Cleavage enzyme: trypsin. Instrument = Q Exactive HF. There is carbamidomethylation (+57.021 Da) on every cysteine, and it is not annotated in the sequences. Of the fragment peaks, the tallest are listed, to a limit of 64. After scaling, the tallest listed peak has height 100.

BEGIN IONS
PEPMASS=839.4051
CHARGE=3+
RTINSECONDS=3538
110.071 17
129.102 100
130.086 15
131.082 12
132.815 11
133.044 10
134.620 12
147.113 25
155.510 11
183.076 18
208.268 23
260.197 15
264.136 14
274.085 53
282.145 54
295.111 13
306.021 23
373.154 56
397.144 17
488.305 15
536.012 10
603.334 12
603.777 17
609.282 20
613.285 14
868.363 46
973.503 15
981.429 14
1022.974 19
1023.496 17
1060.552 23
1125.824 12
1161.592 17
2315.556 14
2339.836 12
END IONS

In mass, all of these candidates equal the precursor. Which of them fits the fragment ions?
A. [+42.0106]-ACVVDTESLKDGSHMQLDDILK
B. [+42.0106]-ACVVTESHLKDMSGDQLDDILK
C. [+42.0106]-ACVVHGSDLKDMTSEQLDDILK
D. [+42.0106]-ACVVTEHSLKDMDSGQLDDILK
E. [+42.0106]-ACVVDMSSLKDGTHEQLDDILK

C. Matching the b and y ions to the spectrum gives 6 for A, 6 for B, 10 for C, 6 for D and 7 for E.

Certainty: fairly confident, 90%
Annotation: 129.10 [y1-H2O], 373.15 [b3], 274.09 [b2], 868.36 [b8], 147.11 [y1], 1060.55 [y9], 609.28 [b5], 1161.59 [y10], 603.78 [b11-H2O^2], 397.14 [int(HGSD)], 110.07 [H immonium], 488.31 [y4], 260.20 [y2], 130.09 [y1-NH3], 603.33 [y5], 133.04 [C(cam) immonium]